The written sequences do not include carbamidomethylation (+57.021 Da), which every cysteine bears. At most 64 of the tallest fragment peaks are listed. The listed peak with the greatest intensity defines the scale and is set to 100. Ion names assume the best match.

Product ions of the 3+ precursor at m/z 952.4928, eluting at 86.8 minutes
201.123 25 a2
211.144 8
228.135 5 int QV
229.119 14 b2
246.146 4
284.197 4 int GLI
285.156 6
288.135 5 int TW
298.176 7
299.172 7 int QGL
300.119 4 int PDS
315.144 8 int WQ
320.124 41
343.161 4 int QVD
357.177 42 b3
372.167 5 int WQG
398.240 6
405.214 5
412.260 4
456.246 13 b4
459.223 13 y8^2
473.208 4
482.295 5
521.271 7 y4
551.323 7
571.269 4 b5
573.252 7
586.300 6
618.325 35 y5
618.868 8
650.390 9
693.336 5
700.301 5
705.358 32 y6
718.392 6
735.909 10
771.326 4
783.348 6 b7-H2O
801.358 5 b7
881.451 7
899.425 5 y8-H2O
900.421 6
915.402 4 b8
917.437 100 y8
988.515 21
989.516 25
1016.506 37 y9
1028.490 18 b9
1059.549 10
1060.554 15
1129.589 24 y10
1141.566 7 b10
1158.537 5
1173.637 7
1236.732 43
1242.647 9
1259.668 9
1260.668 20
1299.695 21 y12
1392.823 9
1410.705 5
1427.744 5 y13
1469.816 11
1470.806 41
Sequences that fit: {"DIQVDETNILTWQGLIVPDSPPYNK": "90%"}
Modified residues: none; Chemical formula: C129H199N31O42; Error: +6.2 ppm; Intensity explained: 54%; Bonds covered: 16 of 24; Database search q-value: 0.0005; Protein: Ubiquitin-conjugating enzyme E2-18 kDa (PSYICH_LOCUS10683, A0A9P0GHR3); Residues: 24-48; Protein's organism: Psylliodes chrysocephalus

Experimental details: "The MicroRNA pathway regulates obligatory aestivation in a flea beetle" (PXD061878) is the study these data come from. The sample is from Psylliodes chrysocephalus. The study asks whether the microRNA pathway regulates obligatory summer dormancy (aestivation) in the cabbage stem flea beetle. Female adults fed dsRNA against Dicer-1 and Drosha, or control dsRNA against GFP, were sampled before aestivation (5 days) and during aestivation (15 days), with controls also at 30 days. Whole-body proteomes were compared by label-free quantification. Protease: trypsin. Acquisition: HCD on Q Exactive.